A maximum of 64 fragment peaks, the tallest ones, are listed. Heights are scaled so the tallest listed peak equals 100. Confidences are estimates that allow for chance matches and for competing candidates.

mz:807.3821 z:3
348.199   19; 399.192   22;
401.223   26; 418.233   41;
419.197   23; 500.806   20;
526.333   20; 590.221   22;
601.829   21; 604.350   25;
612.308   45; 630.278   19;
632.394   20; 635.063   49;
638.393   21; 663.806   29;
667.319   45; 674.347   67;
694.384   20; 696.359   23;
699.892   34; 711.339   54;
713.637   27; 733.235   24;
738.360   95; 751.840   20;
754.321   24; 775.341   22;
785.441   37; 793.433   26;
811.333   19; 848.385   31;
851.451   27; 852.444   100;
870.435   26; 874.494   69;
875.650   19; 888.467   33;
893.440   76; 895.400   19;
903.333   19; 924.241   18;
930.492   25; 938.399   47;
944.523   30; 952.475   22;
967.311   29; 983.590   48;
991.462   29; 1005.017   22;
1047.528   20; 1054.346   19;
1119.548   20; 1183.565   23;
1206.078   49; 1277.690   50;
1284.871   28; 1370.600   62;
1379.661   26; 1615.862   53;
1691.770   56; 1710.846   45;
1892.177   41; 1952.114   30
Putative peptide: (pyro)-QFAAQTVGNTYGNFSLATM(ox)FPR
Assignment confidence: weak, 60%
Assignments: y5 at 667.319, y6 +A at 738.360, y7 +L at 851.451, y15 at 1691.770, b6 at 630.278, y13-H2O^2 at 751.840, b7-H2O at 711.339

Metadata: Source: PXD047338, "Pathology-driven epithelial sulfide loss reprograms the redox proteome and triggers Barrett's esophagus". The sample was prepared from Homo sapiens. Recorded for this sample: material: esophageal biopsy. Protein digestion was performed with trypsin. The instrument in this experiment was timsTOF Pro 2.